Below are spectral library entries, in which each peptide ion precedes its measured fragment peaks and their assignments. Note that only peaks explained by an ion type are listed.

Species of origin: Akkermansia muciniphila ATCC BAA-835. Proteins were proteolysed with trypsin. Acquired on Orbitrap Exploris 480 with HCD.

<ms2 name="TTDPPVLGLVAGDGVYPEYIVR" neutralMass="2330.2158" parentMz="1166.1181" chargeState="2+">
<peak_list>
<Peak mz="136.076" intensity="0.04" ion="imm(Y)"/>
<Peak mz="175.119" intensity="0.14" ion="y1"/>
<Peak mz="213.087" intensity="0.05" ion="internal DP"/>
<Peak mz="294.181" intensity="0.16" ion="internal PPV"/>
<Peak mz="407.267" intensity="0.12" ion="internal PPVL"/>
<Peak mz="409.208" intensity="0.06" ion="internal DPPV"/>
<Peak mz="415.182" intensity="0.05" ion="b4"/>
<Peak mz="512.234" intensity="0.05" ion="b5"/>
<Peak mz="550.337" intensity="0.05" ion="y4"/>
<Peak mz="577.369" intensity="0.07" ion="internal PPVLGL"/>
<Peak mz="593.289" intensity="0.04" ion="b6-H2O"/>
<Peak mz="611.305" intensity="0.22" ion="b6"/>
<Peak mz="706.383" intensity="0.05" ion="b7-H2O"/>
<Peak mz="724.387" intensity="0.30" ion="b7"/>
<Peak mz="776.427" intensity="0.30" ion="y6"/>
<Peak mz="781.413" intensity="0.12" ion="b8"/>
<Peak mz="860.956" intensity="0.11" ion="y16++"/>
<Peak mz="894.494" intensity="0.21" ion="b9"/>
<Peak mz="939.496" intensity="0.21" ion="y7"/>
<Peak mz="959.033" intensity="0.04" ion="y18++"/>
<Peak mz="993.566" intensity="0.16" ion="b10"/>
<Peak mz="1007.554" intensity="1.00" ion="y19++"/>
<Peak mz="1064.584" intensity="0.05" ion="b11"/>
<Peak mz="1095.583" intensity="0.30" ion="y9"/>
<Peak mz="1210.603" intensity="0.10" ion="y10"/>
<Peak mz="1267.633" intensity="0.35" ion="y11"/>
<Peak mz="1275.669" intensity="0.05" ion="b14-H2O"/>
<Peak mz="1338.671" intensity="0.48" ion="y12"/>
<Peak mz="1392.736" intensity="0.07" ion="b15"/>
<Peak mz="1437.747" intensity="0.29" ion="y13"/>
<Peak mz="1550.817" intensity="0.08" ion="y14"/>
<Peak mz="1607.838" intensity="0.34" ion="y15"/>
<Peak mz="1720.940" intensity="0.15" ion="y16"/>
<Peak mz="1917.068" intensity="0.05" ion="y18"/>
</peak_list>
</ms2>
Confidence: confident

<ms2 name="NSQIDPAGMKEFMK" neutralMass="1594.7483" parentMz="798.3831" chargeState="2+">
<peak_list>
<Peak mz="101.071" intensity="0.32" ion="imm(Q)"/>
<Peak mz="120.081" intensity="0.06" ion="imm(F)"/>
<Peak mz="129.066" intensity="0.04" ion="internal AG"/>
<Peak mz="129.102" intensity="0.12" ion="y1-H2O"/>
<Peak mz="130.087" intensity="0.03" ion="y1-NH3"/>
<Peak mz="147.113" intensity="0.08" ion="y1"/>
<Peak mz="169.098" intensity="0.03" ion="internal PA"/>
<Peak mz="174.087" intensity="0.05" ion="a2"/>
<Peak mz="184.073" intensity="0.02" ion="b2-H2O"/>
<Peak mz="202.083" intensity="0.09" ion="b2"/>
<Peak mz="214.155" intensity="0.07" ion="internal QI-CO"/>
<Peak mz="216.098" intensity="0.08" ion="internal SQ"/>
<Peak mz="242.151" intensity="0.05" ion="internal QI"/>
<Peak mz="278.154" intensity="0.07" ion="y2"/>
<Peak mz="312.130" intensity="0.12" ion="b3-H2O"/>
<Peak mz="313.114" intensity="0.08" ion="b3-NH3"/>
<Peak mz="330.141" intensity="0.40" ion="b3"/>
<Peak mz="357.177" intensity="0.07" ion="internal QID"/>
<Peak mz="415.229" intensity="0.02" ion="a4"/>
<Peak mz="425.220" intensity="0.06" ion="y3"/>
<Peak mz="426.196" intensity="0.02" ion="b4-NH3"/>
<Peak mz="443.225" intensity="0.09" ion="b4"/>
<Peak mz="444.209" intensity="0.04" ion="internal SQID"/>
<Peak mz="485.256" intensity="0.04" ion="internal PAGMK"/>
<Peak mz="519.759" intensity="0.14" ion="y9++"/>
<Peak mz="536.253" intensity="0.02" ion="y4-H2O"/>
<Peak mz="540.239" intensity="0.03" ion="b5-H2O"/>
<Peak mz="541.223" intensity="0.04" ion="b5-NH3"/>
<Peak mz="554.262" intensity="0.06" ion="y4"/>
<Peak mz="558.251" intensity="0.07" ion="b5"/>
<Peak mz="577.274" intensity="0.04" ion="y10++"/>
<Peak mz="614.297" intensity="0.04" ion="internal PAGMKE"/>
<Peak mz="633.821" intensity="0.02" ion="y11++"/>
<Peak mz="682.361" intensity="0.07" ion="y5"/>
<Peak mz="688.839" intensity="0.05" ion="y12-H2O++"/>
<Peak mz="689.333" intensity="0.11" ion="y12-NH3++"/>
<Peak mz="697.843" intensity="0.03" ion="y12++"/>
<Peak mz="741.361" intensity="0.06" ion="y13++"/>
<Peak mz="870.421" intensity="0.11" ion="y7"/>
<Peak mz="941.465" intensity="0.06" ion="y8"/>
<Peak mz="1020.500" intensity="0.05" ion="y9-H2O"/>
<Peak mz="1038.512" intensity="1.00" ion="y9"/>
<Peak mz="1135.526" intensity="0.04" ion="y10-H2O"/>
<Peak mz="1153.538" intensity="0.47" ion="y10"/>
<Peak mz="1266.623" intensity="0.22" ion="y11"/>
<Peak mz="1318.609" intensity="0.02" ion="b12"/>
<Peak mz="1377.656" intensity="0.02" ion="y12-NH3"/>
</peak_list>
</ms2>
Confidence: confident

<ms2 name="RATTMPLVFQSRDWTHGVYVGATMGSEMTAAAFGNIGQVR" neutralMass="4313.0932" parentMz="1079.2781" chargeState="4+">
<peak_list>
<Peak mz="120.081" intensity="0.11" ion="imm(F)"/>
<Peak mz="175.119" intensity="0.18" ion="y1"/>
<Peak mz="274.188" intensity="0.10" ion="y2"/>
<Peak mz="459.268" intensity="0.38" ion="y4"/>
<Peak mz="572.352" intensity="0.10" ion="y5"/>
<Peak mz="662.336" intensity="0.23" ion="b17+++"/>
<Peak mz="686.389" intensity="0.25" ion="y6"/>
<Peak mz="695.356" intensity="0.28" ion="b18+++"/>
<Peak mz="743.417" intensity="0.88" ion="y7"/>
<Peak mz="749.708" intensity="0.28" ion="b19+++"/>
<Peak mz="752.392" intensity="0.15" ion="b13++"/>
<Peak mz="782.739" intensity="0.14" ion="b20+++"/>
<Peak mz="783.067" intensity="0.24" ion="b20+++ 13C"/>
<Peak mz="801.742" intensity="0.17" ion="b21+++"/>
<Peak mz="825.425" intensity="0.21" ion="b22+++"/>
<Peak mz="845.426" intensity="0.09" ion="b14++"/>
<Peak mz="859.108" intensity="0.23" ion="b23+++"/>
<Peak mz="890.485" intensity="1.00" ion="y8"/>
<Peak mz="895.953" intensity="0.17" ion="b15++"/>
<Peak mz="921.792" intensity="0.17" ion="b25+++"/>
<Peak mz="950.795" intensity="0.18" ion="b26+++"/>
<Peak mz="961.522" intensity="0.95" ion="y9"/>
<Peak mz="964.488" intensity="0.30" ion="b16++"/>
<Peak mz="984.493" intensity="0.15" ion="b17-NH3++"/>
<Peak mz="993.816" intensity="0.51" ion="b27+++"/>
<Peak mz="1015.531" intensity="0.07" ion="y10-NH3"/>
<Peak mz="1032.560" intensity="0.85" ion="y10"/>
<Peak mz="1037.501" intensity="0.27" ion="b28+++"/>
<Peak mz="1037.831" intensity="0.62" ion="b28+++ 13C"/>
<Peak mz="1042.536" intensity="0.37" ion="b18++"/>
<Peak mz="1071.187" intensity="0.18" ion="b29+++"/>
<Peak mz="1071.516" intensity="0.50" ion="b29+++ 13C"/>
<Peak mz="1094.861" intensity="0.21" ion="b30+++"/>
<Peak mz="1095.192" intensity="0.47" ion="b30+++ 13C"/>
<Peak mz="1103.595" intensity="0.62" ion="y11"/>
<Peak mz="1118.539" intensity="0.41" ion="b31+++"/>
<Peak mz="1124.065" intensity="0.22" ion="b19++"/>
<Peak mz="1142.216" intensity="0.20" ion="b32+++"/>
<Peak mz="1142.551" intensity="0.48" ion="b32+++ 13C"/>
<Peak mz="1173.602" intensity="0.35" ion="b20++"/>
<Peak mz="1204.641" intensity="0.48" ion="y12"/>
<Peak mz="1237.614" intensity="0.22" ion="b22++"/>
<Peak mz="1279.620" intensity="0.09" ion="b23-NH3++"/>
<Peak mz="1288.156" intensity="0.07" ion="b23++"/>
<Peak mz="1288.650" intensity="0.13" ion="b23++ 13C"/>
<Peak mz="1335.682" intensity="0.22" ion="y13"/>
<Peak mz="1353.676" intensity="0.09" ion="b24++"/>
<Peak mz="1464.724" intensity="0.10" ion="y14"/>
<Peak mz="1490.221" intensity="0.10" ion="b27++"/>
<Peak mz="1551.760" intensity="0.07" ion="y15"/>
<Peak mz="1608.781" intensity="0.14" ion="y16"/>
</peak_list>
</ms2>
Confidence: confident